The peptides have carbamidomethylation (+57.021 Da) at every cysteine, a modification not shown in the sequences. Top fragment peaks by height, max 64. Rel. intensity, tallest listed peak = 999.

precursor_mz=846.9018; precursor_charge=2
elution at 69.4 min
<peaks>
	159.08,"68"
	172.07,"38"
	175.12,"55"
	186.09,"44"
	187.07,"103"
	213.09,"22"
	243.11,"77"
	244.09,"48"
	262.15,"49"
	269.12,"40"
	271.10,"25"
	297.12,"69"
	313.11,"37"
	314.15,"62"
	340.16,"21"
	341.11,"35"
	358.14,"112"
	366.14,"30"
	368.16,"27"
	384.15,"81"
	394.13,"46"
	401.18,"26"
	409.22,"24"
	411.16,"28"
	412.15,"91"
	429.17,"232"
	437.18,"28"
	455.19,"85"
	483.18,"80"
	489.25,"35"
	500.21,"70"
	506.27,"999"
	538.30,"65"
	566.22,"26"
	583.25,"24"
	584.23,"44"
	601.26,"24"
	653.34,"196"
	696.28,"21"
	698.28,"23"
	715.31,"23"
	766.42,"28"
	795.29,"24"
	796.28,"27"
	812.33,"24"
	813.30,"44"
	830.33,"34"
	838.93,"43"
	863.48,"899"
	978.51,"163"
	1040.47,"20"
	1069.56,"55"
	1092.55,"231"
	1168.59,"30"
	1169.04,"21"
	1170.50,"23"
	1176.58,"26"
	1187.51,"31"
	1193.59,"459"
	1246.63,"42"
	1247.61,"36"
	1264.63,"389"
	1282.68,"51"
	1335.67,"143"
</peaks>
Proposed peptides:
#1 DAGNAATNDPLFPFSR (99%)
Intensity explained: 85%
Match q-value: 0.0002
Protein: glucan endo-1,3-beta-D-glucosidase (AO090003000923, Q2UK76)
Observed mass: 1691.789 Da
Residues whose order the peaks leave open: D1-A2
Annotated peaks:
175.12,y1
262.15,y2
409.22,y3
506.27,y4
653.34,y5
766.42,y6
863.48,y7
978.51,y8
1092.55,y9
1193.59,y10
1264.63,y11
1335.67,y12
187.07,b2
244.09,b3
358.14,b4
429.17,b5
500.21,b6
601.26,b7
830.33,b9
1040.47,b11
489.25,y4-NH3
1176.58,y10-NH3
1246.63,y11-H2O
1247.61,y11-NH3
341.11,b4-NH3
411.16,b5-H2O
412.15,b5-NH3
483.18,b6-NH3
583.25,b7-H2O
584.23,b7-NH3
698.28,b8-NH3
813.30,b9-NH3
1170.50,b12-NH3
159.08,a2
401.18,a5
172.07,int(GN)
186.09,int(NA)
213.09,int(DP)
243.11,int(AGN)
314.15,int(AGNA)

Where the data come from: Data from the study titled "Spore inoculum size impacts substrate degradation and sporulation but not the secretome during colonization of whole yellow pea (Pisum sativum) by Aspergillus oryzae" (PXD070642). The study's record names Lathyrus oleraceus and Aspergillus oryzae RIB40. Enzyme: trypsin. The spectra were recorded on Orbitrap Exploris 480.